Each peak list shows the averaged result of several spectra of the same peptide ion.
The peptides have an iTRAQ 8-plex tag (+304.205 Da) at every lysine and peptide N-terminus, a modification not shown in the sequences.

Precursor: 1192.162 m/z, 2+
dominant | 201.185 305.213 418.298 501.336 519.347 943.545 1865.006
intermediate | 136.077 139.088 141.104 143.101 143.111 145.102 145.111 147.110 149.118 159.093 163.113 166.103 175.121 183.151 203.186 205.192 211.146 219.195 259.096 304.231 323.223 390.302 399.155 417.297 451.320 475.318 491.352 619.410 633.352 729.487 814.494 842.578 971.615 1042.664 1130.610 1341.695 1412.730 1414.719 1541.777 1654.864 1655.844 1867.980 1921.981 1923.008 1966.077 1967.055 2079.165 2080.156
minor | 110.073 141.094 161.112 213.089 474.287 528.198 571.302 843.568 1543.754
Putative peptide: LTPLLEAPDADELLNWLR [confident, 99%]
Formula: C102[13C]7H175N26[15N]O32
Calculated mass: 2382.3102 Da
Explained intensity: 61%
Cleavages seen: 10 of 17
Protein's organism: Escherichia coli
Residues the ladder does not order: P3-L4, P8-D11, L13-N15, W16-L17
Assigned peaks:
y1: 175.121
y3: 474.287
y6: 814.494
y7: 943.545
y11: 1341.695
y12: 1412.730
y13: 1541.777
y14: 1654.864
y16: 1865.006
y17: 1966.077
b1: 418.298
b2: 519.347
b4: 729.487
b5: 842.578
b6: 971.615
b7: 1042.664
y4-17: 571.302
b2-18: 501.336
a1: 390.302
a2: 491.352
internal PL-28: 183.151
internal PL: 211.146
internal PD: 213.089
internal PDAD: 399.155
internal PDADE: 528.198
W immonium: 159.093
tag ion: 305.213
b5+i: 843.568
y14+i: 1655.844
y17+i: 1967.055

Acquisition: The analysed material came from Escherichia coli. Fragmentation = HCD.